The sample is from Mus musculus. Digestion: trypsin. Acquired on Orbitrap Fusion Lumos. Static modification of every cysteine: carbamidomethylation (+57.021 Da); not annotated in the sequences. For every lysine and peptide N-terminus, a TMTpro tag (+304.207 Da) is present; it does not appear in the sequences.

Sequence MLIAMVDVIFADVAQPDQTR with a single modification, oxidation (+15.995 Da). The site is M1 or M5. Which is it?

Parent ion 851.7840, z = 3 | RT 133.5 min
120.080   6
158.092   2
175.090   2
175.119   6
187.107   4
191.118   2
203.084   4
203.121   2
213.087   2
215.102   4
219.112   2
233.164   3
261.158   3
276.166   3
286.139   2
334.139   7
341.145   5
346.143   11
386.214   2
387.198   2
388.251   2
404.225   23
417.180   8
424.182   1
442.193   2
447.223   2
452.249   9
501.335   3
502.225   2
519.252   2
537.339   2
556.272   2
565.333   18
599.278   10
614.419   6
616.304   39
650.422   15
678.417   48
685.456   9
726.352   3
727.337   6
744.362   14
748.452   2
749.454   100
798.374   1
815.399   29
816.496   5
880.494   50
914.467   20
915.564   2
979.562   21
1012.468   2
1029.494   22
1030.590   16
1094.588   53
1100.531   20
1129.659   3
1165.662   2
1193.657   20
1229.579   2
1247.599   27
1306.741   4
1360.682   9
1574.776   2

The site of modification is M1; the peptide is M[+15.9949]LIAMVDVIFADVAQPDQTR. b2 at 565.333, b3 at 678.417 and b4 at 749.454 will fit M1 but will not fit M5.

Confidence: near certain, 99%
Peak assignments:
- b4, 749.454
- b7, 1094.588
- b5, 880.494
- b3, 678.417
- y5, 616.304
- y7, 815.399
- y11, 1247.599
- y3, 404.225
- y9, 1029.494
- b6, 979.562
- y8, 914.467
- y10, 1100.531
- b8, 1193.657
- b2, 565.333
- b7-64, 1030.590
- a3, 650.422
- y6, 744.362
- int. MVD, 346.143
- y5-17, 599.278
- b1, 452.249
- y12, 1360.682
- b4-64, 685.456
- int. AMVD, 417.180
- int. FAD, 334.139
- y1, 175.119
- y6-17, 727.337
- b3-64, 614.419
- Imm-F, 120.080
- int. QPD, 341.145
- b5-64, 816.496
- int. VD, 215.102
- b9, 1306.741
- int. AM, 203.084
- int. VD-28, 187.107
- b8-64, 1129.659
- b2-64, 501.335
- int. IF-28, 233.164
- y2, 276.166
- y6-18, 726.352
- int. IF, 261.158
- b6-64, 915.564
- y3-17, 387.198
- int. ADV, 286.139
- y3-18, 386.214
- int. FA, 219.112
- y4, 519.252
- int. AM-28, 175.090
- y4-17, 502.225
- int. IFAD, 447.223
- y11-18, 1229.579
- a2, 537.339
- int. PD, 213.087
- y9-17, 1012.468
- int. PDQT, 442.193
- y1-17, 158.092
- y14, 1574.776
- int. FA-28, 191.118
- a8, 1165.662
- y7-17, 798.374